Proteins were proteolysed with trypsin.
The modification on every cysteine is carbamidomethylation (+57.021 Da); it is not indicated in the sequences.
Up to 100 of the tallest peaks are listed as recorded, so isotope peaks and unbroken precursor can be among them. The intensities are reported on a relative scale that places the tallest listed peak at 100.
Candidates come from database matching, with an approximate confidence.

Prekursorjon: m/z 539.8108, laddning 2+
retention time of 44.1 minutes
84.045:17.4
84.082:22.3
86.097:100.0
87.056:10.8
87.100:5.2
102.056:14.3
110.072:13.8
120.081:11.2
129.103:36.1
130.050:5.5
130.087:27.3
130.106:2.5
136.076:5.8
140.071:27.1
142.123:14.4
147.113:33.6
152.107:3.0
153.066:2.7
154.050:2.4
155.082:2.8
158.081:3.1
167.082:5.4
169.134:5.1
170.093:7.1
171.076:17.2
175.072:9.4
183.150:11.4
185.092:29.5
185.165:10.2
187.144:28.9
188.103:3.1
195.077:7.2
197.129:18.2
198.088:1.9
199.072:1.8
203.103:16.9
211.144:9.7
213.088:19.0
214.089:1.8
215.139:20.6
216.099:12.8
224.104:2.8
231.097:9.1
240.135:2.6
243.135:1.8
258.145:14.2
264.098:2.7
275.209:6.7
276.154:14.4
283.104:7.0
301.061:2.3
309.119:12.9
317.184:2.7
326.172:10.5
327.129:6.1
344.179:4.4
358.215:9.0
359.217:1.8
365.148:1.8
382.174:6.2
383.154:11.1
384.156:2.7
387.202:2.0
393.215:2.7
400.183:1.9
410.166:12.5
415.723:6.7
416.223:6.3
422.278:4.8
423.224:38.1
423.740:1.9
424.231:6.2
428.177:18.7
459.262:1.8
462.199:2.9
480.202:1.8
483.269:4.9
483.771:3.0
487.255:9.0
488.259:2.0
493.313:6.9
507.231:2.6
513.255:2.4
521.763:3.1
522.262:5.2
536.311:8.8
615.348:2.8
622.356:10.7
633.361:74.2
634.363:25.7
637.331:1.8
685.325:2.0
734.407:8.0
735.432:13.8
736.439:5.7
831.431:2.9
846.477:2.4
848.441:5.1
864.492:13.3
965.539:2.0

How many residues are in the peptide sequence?
9 amino acid residues.

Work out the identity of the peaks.
147.113 y1 +K, 275.209 y2 +K, 422.278 y3 +F, 493.313 y4 +A, 622.356 y5 +E, 735.432 y6 +I, 864.492 y7 +E, 965.539 y8 +T, 483.269 y8 2+, 215.139 b2 +IT, 344.179 b3 +E, 129.103 y1-H2O, 130.087 y1-NH3, 846.477 y7-H2O, 423.740 y7-H2O 2+, 197.129 b2-H2O, 326.172 b3-H2O, 187.144 a2, 84.045 immonium E-H2O, 84.082 immonium K-NH3, 86.097 immonium L/I, 102.056 immonium E, 120.081 immonium F, 87.100 immonium L/I 13C, 130.106 y1-H2O 13C, 483.771 y8 2+ 13C, 736.439 y6 13C

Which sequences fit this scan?
#1 ITEIEAFKK - 0.99
Looks chimeric with: ETNTPLFEK [z=2] - 231.097 b2, 276.154 y2, 423.224 y3, 536.311 y4, 633.361 y5, 734.407 y6